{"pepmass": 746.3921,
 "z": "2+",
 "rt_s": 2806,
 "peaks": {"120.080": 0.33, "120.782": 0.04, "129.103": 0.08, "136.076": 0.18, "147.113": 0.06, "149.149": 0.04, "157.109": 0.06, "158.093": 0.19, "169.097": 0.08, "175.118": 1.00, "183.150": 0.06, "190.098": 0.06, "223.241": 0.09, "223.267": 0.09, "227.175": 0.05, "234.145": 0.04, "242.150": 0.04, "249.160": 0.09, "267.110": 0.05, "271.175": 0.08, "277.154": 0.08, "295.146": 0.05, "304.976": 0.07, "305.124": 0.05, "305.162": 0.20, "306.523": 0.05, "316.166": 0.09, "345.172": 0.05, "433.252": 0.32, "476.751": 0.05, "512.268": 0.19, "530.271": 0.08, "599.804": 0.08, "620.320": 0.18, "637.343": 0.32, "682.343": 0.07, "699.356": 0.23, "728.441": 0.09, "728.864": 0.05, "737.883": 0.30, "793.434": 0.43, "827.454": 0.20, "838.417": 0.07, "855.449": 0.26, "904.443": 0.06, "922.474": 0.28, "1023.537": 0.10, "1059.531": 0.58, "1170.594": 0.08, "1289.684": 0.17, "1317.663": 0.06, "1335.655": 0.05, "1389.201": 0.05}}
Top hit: IYRHEGVPAFFR (0.99)
Error: -5.8 ppm
Explained intensity: 80%
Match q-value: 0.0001
Taxon: Mus musculus
Order not fixed by the main ion series: I1-Y2, G6-V7
Peak labels:
ion	m/z
y1	175.118
y5	637.343
y7	793.434
y8	922.474
y9	1059.531
y9^2	530.271
b2	277.154
b3	433.252
b5	699.356
b7	855.449
b8^2	476.751
b9	1023.537
b9^2	512.268
b10	1170.594
b11	1317.663
y1-H2O	157.109
y1-NH3	158.093
y2-NH3	305.162
y5-NH3	620.320
y10-NH3^2	599.804
b7-NH3	838.417
a2	249.160
a7	827.454
parent-NH3^2	737.883
internal-PA	169.097
internal-HE	267.110
internal-FF	295.146
internal-PAF	316.166
Imm-F	120.080
Imm-Y	136.076

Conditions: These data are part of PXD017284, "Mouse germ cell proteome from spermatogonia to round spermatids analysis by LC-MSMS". This sample is of Mus musculus origin. The sample: material: male germ cells; fraction: fraction 5. The proteins underwent trypsin digestion. Spectra from Q Exactive HF, fragmentation method HCD.